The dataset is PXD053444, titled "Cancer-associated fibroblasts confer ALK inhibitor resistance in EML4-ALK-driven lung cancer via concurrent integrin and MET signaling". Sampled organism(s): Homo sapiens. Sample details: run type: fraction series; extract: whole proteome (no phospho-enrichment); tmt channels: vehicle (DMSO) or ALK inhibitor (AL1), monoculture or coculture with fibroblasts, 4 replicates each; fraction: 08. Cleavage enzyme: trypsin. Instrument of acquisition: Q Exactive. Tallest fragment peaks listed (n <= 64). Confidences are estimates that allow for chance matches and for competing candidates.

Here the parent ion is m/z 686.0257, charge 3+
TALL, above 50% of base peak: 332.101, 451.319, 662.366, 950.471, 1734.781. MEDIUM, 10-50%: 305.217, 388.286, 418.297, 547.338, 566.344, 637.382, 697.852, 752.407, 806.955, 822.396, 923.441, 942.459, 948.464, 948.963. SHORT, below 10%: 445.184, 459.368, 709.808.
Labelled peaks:
m/z 418.30: b1
m/z 451.32: y1
m/z 547.34: b2
m/z 566.34: y2
m/z 637.38: y3
m/z 662.37: b3
m/z 697.85: y9^2
m/z 752.41: y4
m/z 822.40: b4
m/z 923.44: b5
Possible peptides:
- [+304.2071]-LEDC[+57.0215]TPQRDADK[+304.2071] (prob. 0.99)
Mods: a TMTpro tag on the N-terminus, carbamidomethylation on C4 and a TMTpro tag on K12 | Molecular formula: C73[13C]14H144N20[15N]4O30S | Monoisotopic mass: 2055.0552 Da | Mass error: +0.0 ppm | Intensity explained: 47% | Bonds covered: 9 of 11 | Source protein: Tetraspanin-6 (TSPAN6, O43657) | Residues: 180-191 | Protein's organism: Homo sapiens | Observed mass: 2055.055 Da